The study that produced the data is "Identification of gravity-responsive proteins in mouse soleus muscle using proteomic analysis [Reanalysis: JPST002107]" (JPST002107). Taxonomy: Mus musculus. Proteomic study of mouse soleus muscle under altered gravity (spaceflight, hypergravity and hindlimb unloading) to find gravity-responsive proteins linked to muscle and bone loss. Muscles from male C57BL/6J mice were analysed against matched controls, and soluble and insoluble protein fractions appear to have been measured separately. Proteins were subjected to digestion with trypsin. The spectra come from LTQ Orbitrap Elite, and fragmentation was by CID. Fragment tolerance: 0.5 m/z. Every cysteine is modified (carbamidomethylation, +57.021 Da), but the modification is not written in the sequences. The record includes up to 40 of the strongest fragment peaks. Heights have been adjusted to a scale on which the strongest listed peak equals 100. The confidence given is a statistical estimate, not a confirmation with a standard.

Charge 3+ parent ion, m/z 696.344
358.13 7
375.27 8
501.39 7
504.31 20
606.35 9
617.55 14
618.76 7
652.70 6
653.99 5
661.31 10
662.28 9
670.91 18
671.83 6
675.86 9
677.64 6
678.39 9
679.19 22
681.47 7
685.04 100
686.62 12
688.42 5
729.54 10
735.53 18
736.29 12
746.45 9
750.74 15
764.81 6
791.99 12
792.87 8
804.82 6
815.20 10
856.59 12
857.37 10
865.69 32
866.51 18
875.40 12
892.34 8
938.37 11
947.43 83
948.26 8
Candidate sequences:
1) ELQARIEELEEEIEAER at M+1 (prob. 55%)
2) ELQAR(+0.98)IEELEEEIEAER (prob. 10%)
3) ELQ(+0.98)ARIEELEEEIEAER (prob. 5%)
4) ELQ(+0.98)ARIEELEEELEAER (prob. 5%)
Matched peaks, taking the likeliest candidate: 947.43 b16-H2O^2; 504.31 y4; 670.91 b11^2; 735.53 b12^2; 617.55 y5; 875.40 y7; 791.99 b13^2; 856.59 b14^2; 746.45 y6; 606.35 b10^2; 892.34 b15^2; 375.27 y3; 358.13 y3-NH3; 688.42 y11^2